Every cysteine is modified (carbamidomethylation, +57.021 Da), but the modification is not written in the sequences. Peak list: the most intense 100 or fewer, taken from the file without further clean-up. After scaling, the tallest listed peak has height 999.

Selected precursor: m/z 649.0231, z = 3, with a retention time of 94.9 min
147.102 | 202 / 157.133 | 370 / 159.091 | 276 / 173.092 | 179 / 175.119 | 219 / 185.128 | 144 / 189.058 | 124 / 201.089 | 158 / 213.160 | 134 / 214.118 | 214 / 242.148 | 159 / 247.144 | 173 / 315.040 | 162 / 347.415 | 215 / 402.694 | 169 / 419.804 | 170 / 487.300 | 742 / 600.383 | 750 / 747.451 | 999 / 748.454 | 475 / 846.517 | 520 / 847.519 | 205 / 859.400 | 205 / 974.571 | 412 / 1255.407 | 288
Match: ALGWTAEELQVFLVNVR
How sure: confident, 99%
Calculated monoisotopic mass: 1944.0469 Da; Intensity explained: 80%; Source protein: Phosphoethanolamine N-methyltransferase 1 (MMYC01_205283, A0A175W4D2); Protein's organism: Madurella mycetomatis; Residues the ladder does not order: A1-L2, W4-L9, V14-V16
Matched peaks:
175.119 → y1
487.300 → y4
600.383 → y5
747.451 → y6
846.517 → y7
974.571 → y8
185.128 → b2
242.148 → b3
157.133 → a2
173.092 → internal TA
201.089 → internal AE
213.160 → internal LV
214.118 → internal VN
247.144 → internal VF
159.091 → Imm-W
748.454 → y6 13C
847.519 → y7 13C

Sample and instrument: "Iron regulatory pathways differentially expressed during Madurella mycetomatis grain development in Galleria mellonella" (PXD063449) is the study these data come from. Species: Madurella mycetomatis. Digestion was done with trypsin. The instrument was Q Exactive, and the fragmentation method was HCD.